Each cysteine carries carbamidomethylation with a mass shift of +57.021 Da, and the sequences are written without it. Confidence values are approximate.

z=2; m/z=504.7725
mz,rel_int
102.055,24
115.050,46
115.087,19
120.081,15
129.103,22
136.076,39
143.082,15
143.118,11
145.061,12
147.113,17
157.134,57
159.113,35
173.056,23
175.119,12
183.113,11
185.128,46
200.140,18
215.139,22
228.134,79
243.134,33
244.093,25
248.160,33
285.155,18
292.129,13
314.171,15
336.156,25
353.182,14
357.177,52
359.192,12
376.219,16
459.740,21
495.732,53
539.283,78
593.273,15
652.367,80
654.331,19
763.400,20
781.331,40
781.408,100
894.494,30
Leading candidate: (carb)-ALEIYQTK [firm]
Modified residues: carbamylation on the N-terminus; Precursor error: +1.7 ppm; Intensity explained: 59%; Bond coverage: 7 of 7; From protein: Kinesin light chain 1 (KLC1, Q07866); Location: 365-372; Observed mass: 1007.530 Da; Order taken from the database: none
Identified fragments:
781.408,y6
652.367,y5
228.134,b2
539.283,y4
357.177,b3
115.050,b1
136.076,Imm-Y
243.134,internal LE
248.160,y2
894.494,y7
102.055,Imm-E
215.139,internal LE-CO
129.103,y1-H2O
763.400,y6-H2O
200.140,a2
147.113,y1
376.219,y3
292.129,internal YQ
359.192,y3-NH3

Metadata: The sample derives from Homo sapiens. Conditions of this sample: material: cells; strain: 143B.TK- and its rho0 derivative (mixed); method: SILAC labelling, Q Exactive; silac mix: rho0 cells versus parental 143B.TK- cells. Enzyme used for proteolysis: trypsin. MS2 fragmentation method: HCD.